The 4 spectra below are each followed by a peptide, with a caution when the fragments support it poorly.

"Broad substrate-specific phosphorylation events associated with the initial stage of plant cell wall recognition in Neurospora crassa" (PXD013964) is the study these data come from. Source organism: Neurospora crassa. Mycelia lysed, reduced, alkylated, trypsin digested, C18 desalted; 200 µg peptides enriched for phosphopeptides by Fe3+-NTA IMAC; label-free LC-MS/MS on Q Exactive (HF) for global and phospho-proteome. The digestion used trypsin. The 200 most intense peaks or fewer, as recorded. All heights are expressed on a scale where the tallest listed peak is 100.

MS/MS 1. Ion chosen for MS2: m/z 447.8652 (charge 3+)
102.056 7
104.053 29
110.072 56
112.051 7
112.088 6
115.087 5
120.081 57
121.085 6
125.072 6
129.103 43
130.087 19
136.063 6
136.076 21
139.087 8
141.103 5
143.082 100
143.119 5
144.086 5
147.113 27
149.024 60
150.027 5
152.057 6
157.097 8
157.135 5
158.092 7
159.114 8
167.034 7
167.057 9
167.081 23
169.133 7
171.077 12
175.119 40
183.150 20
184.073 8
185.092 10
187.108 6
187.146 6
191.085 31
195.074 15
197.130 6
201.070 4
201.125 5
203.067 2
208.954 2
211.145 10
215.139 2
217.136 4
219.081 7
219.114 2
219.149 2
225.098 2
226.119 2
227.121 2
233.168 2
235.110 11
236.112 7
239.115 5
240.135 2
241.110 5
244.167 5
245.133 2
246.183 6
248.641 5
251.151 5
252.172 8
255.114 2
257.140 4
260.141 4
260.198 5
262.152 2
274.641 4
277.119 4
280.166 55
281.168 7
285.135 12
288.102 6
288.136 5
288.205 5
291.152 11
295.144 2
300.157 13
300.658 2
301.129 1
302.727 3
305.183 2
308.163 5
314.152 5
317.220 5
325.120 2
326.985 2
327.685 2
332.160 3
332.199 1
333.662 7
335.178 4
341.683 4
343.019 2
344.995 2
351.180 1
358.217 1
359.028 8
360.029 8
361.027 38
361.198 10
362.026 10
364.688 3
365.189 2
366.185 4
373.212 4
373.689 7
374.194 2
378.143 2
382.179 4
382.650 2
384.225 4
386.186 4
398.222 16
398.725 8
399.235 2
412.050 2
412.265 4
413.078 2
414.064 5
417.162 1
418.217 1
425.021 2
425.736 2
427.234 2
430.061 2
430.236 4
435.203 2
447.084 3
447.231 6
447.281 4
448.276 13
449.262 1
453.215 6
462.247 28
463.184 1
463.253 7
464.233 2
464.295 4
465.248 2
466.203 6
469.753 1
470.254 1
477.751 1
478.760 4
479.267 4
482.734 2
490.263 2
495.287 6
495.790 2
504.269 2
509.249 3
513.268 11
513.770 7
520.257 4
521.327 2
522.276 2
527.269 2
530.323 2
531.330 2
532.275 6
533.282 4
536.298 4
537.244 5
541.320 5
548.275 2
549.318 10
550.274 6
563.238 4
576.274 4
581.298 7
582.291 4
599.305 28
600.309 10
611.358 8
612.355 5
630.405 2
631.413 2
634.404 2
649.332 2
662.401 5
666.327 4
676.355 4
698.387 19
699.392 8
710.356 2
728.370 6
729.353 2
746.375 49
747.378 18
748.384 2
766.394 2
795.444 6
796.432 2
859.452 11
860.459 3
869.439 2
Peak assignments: 104.053 (immonium M); 110.072 (immonium H); 112.088 (immonium R-NH3); 120.081 (immonium F); 121.085 (immonium F iso1); 158.092 (y1-NH3); 175.119 (y1); 191.085 (a2); 201.070 (b2-H2O); 219.081 (b2); 288.102 (b3-H3PO4); 291.152 (y4-H2O++); 300.157 (y4++); 300.658 (y4++ iso1); 361.198 (y2); 364.688 (y5-H2O++); 365.189 (y5-H2O++ iso1); 373.689 (y5++); 374.194 (y5++ iso1); 378.143 (int S(ph)PL); 386.186 (int FHT); 398.222 (int LFH); 430.236 (y6++); 462.247 (y3); 463.253 (y3 iso1); 469.753 (y7-H2O++); 470.254 (y7-H2O++ iso1); 478.760 (y7++); 513.268 (y8-H3PO4++); 513.770 (y8-H3PO4++ iso1); 581.298 (y4-H2O); 599.305 (y4); 600.309 (y4 iso1); 728.370 (y5-H2O); 729.353 (y5-NH3); 746.375 (y5); 747.378 (y5 iso1); 748.384 (y5 iso2); 859.452 (y6); 860.459 (y6 iso1)
Top candidate: SMS(ph)PLFHTWR, 0.98
Molecular formula: C58H85N16O17PS
Order taken from the database: S1-M2

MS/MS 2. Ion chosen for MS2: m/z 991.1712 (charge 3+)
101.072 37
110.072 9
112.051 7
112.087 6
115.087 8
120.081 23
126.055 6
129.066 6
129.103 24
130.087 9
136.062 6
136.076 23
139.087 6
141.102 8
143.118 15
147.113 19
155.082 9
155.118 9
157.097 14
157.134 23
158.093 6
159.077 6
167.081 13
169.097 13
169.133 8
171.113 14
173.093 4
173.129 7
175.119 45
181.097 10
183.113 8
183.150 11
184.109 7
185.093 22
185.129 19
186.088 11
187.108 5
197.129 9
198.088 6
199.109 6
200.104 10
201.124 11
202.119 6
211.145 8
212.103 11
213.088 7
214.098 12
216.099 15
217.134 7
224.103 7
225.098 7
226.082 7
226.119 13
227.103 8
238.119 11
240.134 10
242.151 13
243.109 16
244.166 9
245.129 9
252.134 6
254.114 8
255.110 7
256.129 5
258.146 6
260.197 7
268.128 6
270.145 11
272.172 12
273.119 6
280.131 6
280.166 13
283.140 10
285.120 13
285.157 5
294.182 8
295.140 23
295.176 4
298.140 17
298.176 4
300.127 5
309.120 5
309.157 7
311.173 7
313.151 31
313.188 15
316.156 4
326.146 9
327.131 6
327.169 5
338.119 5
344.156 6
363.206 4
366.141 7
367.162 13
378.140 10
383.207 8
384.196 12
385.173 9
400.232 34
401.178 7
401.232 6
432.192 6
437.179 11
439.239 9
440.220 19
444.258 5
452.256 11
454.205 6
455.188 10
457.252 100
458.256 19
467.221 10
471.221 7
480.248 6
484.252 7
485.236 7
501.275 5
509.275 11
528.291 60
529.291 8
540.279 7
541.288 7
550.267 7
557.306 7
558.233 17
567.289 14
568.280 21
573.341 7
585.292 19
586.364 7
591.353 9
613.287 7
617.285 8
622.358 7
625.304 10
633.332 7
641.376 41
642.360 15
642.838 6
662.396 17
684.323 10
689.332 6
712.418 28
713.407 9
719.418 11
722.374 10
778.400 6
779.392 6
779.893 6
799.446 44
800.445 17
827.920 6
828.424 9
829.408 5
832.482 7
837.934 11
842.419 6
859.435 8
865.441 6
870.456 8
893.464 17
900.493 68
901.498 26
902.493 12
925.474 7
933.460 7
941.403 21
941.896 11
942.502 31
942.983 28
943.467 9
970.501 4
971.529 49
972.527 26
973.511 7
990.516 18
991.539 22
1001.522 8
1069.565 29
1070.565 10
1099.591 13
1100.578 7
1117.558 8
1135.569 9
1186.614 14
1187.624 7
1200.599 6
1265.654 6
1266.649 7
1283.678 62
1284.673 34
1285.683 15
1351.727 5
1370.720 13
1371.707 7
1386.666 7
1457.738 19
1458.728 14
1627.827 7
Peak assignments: 101.072 (immonium Q); 112.087 (immonium R-NH3); 129.066 (int AG); 143.118 (int GI-CO); 155.082 (int GP); 157.097 (int SP-CO); 157.134 (a2); 158.093 (y1-NH3); 159.077 (int GT); 167.081 (int SP-H2O); 171.113 (int GI); 173.093 (int AT); 173.129 (int IS-CO); 175.119 (y1); 181.097 (int TP-H2O); 183.113 (int IS-H2O); 183.150 (int PL-CO); 185.093 (int SP); 185.129 (b2); 198.088 (int SQ-H2O); 199.109 (int TP); 200.104 (int QA); 201.124 (int IS); 211.145 (int PL); 212.103 (int GPG); 216.099 (int SQ); 226.119 (int AGP); 238.119 (int GTP-H2O); 240.134 (int GIS-H2O); 242.151 (int IQ); 243.109 (int QN); 255.110 (int NGT-H2O); 256.129 (int GTP); 258.146 (int GIS); 273.119 (int NGT); 283.140 (int AGPG); 295.140 (int PSQ-H2O); 295.176 (b3-H2O); 313.151 (int PSQ); 313.188 (b3); 383.207 (y4-NH3); 400.232 (y4); 401.178 (int QNGT); 401.232 (y4 iso1); 457.252 (y5); 458.256 (y5 iso1); 484.252 (b5); 485.236 (int PSQAT); 528.291 (y6); 529.291 (y6 iso1); 541.288 (y12-H2O++); 567.289 (b6-H2O); 568.280 (b6-NH3); 633.332 (y14-H2O++); 641.376 (y7); 689.332 (int PLS(ph)PTL); 712.418 (y8); 799.446 (y9); 800.445 (y9 iso1); 900.493 (y10); 901.498 (y10 iso1); 971.529 (y11); 972.527 (y11 iso1); 1099.591 (y12); 1186.614 (y13); 1187.624 (y13 iso1); 1265.654 (y14-H2O); 1266.649 (y14-NH3); 1283.678 (y14); 1284.673 (y14 iso1); 1285.683 (y14 iso2); 1370.720 (y15); 1457.738 (y16)
Top candidate: AIQNGTPLS(ph)PTLAGISSPSQATSALAGPGAR, 0.85; AIQNGTPLSPT(ph)LAGISSPSQATSALAGPGAR, 0.10
These differ only in where the modification sits.
Molecular formula: C123H208N37O46P
Order taken from the database: A1-I2, N4-G5, T6-I15, P28-A30

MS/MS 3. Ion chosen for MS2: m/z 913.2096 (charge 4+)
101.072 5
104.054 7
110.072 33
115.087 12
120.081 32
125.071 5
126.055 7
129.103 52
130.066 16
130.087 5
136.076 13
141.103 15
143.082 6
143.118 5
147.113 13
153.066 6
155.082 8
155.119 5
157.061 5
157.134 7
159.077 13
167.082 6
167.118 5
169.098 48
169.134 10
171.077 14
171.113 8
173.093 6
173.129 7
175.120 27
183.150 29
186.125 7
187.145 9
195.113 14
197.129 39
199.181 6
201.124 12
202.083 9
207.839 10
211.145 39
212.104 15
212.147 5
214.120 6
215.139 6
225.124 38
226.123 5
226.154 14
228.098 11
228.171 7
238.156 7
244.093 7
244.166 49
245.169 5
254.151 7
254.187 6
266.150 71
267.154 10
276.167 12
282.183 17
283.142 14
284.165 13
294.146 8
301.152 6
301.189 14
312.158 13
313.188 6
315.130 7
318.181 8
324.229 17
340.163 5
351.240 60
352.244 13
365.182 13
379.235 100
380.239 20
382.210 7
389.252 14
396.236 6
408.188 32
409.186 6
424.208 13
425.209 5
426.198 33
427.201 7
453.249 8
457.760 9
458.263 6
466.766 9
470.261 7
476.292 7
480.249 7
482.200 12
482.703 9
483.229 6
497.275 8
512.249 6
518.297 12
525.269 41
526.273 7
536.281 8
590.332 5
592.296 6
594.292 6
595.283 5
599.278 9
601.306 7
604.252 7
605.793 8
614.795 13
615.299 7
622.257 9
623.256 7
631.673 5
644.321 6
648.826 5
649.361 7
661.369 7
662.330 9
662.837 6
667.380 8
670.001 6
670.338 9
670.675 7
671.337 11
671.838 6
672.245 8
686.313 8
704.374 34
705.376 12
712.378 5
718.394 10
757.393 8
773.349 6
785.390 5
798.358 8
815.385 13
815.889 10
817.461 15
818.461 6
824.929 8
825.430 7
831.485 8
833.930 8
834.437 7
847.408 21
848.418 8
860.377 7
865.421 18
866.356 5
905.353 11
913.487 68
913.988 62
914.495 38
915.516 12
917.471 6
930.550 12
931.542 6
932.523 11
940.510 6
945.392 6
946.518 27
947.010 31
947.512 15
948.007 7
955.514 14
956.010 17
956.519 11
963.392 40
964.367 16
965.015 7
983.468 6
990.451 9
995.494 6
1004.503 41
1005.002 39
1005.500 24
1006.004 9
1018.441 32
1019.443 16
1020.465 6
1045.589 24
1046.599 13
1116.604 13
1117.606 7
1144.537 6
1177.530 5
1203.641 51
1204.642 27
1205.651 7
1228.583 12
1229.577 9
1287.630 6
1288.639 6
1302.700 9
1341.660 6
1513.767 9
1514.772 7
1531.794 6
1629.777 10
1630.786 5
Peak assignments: 110.072 (immonium H); 129.103 (y1-H2O); 130.087 (y1-NH3); 147.113 (y1); 159.077 (b2); 226.154 (y2-H2O); 228.098 (b3-H2O); 244.166 (y2); 245.169 (y2 iso1); 266.150 (int PPA); 267.154 (int PPA iso1); 282.183 (int PAI); 283.142 (int PNA); 313.188 (y3-H3PO4); 315.130 (b4-H2O); 324.229 (int IPL); 340.163 (int PNAG); 379.235 (int LPPA); 380.239 (int LPPA iso1); 453.249 (int PNAGL); 482.200 (y9++); 482.703 (y9++ iso1); 590.332 (int PPAIPN); 605.793 (b13-H2O++); 614.795 (b13++); 615.299 (b13++ iso1); 662.330 (b14-H2O++); 662.837 (b14-H2O++ iso1); 670.001 (y20+++); 670.338 (y20+++ iso1); 670.675 (y20+++ iso2); 671.337 (b14++); 671.838 (b14++ iso1); 815.385 (y16++); 815.889 (y16++ iso1); 865.421 (y9-H3PO4); 905.353 (b10); 945.392 (y9-H2O); 955.514 (y20-H3PO4++); 956.010 (y20-H3PO4++ iso1); 956.519 (y20-H3PO4++ iso2); 963.392 (y9); 990.451 (a11); 995.494 (y20-H2O++); 1004.503 (y20++); 1005.002 (y20++ iso1); 1005.500 (y20++ iso2); 1006.004 (y20++ iso3); 1018.441 (b11); 1019.443 (b11 iso1); 1177.530 (y11); 1228.583 (b13); 1229.577 (b13 iso1); 1341.660 (b14); 1531.794 (y16-H3PO4); 1629.777 (y16); 1630.786 (y16 iso1)
Top candidate: GTSSSSSSSHIPLLSTLPPAIPNAGLTLPGHSSSS(ph)PK, 0.45; GTSSSSSSSHIPLLSTLPPAIPNAGLTLPGHSS(ph)SSPK, 0.15; GTSSSSSSSHIPLLSTLPPAIPNAGLTLPGHS(ph)SSSPK, 0.15; GTSSSSSSSHIPLLSTLPPAIPNAGLTLPGHSSS(ph)SPK, 0.10
These differ only in where the modification sits.

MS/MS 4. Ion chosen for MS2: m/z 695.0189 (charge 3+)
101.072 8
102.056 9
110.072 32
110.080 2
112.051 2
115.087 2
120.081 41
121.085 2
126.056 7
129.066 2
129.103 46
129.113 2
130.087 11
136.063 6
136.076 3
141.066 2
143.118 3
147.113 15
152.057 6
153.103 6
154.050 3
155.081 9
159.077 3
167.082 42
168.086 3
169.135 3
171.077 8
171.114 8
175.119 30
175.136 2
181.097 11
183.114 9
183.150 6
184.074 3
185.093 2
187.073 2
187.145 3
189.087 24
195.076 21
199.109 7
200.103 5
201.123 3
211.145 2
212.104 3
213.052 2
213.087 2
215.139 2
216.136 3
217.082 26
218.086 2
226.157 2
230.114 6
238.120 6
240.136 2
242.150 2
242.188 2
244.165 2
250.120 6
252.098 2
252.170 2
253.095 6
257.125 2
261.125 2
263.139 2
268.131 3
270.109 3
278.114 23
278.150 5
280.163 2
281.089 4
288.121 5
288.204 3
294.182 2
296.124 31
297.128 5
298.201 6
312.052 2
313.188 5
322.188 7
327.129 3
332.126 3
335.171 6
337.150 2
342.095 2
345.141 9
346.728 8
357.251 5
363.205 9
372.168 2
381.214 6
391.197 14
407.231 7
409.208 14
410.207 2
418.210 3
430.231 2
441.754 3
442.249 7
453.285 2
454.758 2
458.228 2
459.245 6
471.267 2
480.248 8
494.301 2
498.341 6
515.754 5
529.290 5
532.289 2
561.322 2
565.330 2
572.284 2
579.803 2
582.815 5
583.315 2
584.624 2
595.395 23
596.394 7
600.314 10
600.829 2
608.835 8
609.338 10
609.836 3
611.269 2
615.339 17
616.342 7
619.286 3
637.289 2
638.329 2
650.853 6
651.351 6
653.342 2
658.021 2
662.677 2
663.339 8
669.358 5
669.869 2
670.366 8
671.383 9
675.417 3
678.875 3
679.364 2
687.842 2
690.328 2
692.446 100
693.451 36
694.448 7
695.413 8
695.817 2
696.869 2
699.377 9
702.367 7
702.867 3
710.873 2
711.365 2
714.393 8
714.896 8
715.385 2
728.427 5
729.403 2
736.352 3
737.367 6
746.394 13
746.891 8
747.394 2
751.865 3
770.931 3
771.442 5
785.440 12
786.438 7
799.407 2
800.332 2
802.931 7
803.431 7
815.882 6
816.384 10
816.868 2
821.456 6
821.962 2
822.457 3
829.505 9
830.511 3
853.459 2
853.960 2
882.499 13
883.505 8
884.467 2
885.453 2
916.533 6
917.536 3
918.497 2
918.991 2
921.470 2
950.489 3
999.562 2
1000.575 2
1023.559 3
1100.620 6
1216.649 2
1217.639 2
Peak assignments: 101.072 (immonium Q); 110.072 (immonium H); 129.113 (immonium R); 175.119 (y1); 183.114 (b2-H3PO4); 253.095 (a2); 280.163 (b3-H3PO4); 281.089 (b2); 288.204 (y2); 298.201 (y5++); 313.188 (int LAQ); 346.728 (y6++); 381.214 (b4-H3PO4); 494.301 (b5-H3PO4); 498.341 (y4); 532.289 (y9++); 565.330 (b6-H3PO4); 582.815 (y10++); 583.315 (y10++ iso1); 595.395 (y5); 596.394 (y5 iso1); 638.329 (y11-NH3++); 675.417 (y6-NH3); 678.875 (y12-CH4SO++); 692.446 (y6); 693.451 (y6 iso1); 694.448 (y6 iso2); 702.367 (y12-NH3++); 702.867 (y12-NH3++ iso1); 710.873 (y12++); 714.393 (y13-CH4SO++); 714.896 (y13-CH4SO++ iso1); 746.394 (y13++); 746.891 (y13++ iso1); 747.394 (y13++ iso2); 770.931 (y14-CH4SO++); 802.931 (y14++); 803.431 (y14++ iso1); 821.456 (b8-H3PO4); 822.457 (b8-H3PO4 iso1); 829.505 (y7); 830.511 (y7 iso1); 853.459 (y15++); 853.960 (y15++ iso1); 916.533 (y8); 917.536 (y8 iso1); 1100.620 (y10-CH4SO)
Top candidate: IS(ph)PTLAQQTM(ox)SHPPPLLR, 0.85; ISPT(ph)LAQQTM(ox)SHPPPLLR, 0.10
These differ only in where the modification sits.
Molecular formula: C88H148N25O29PS
Order taken from the database: I1-S2, P15-L16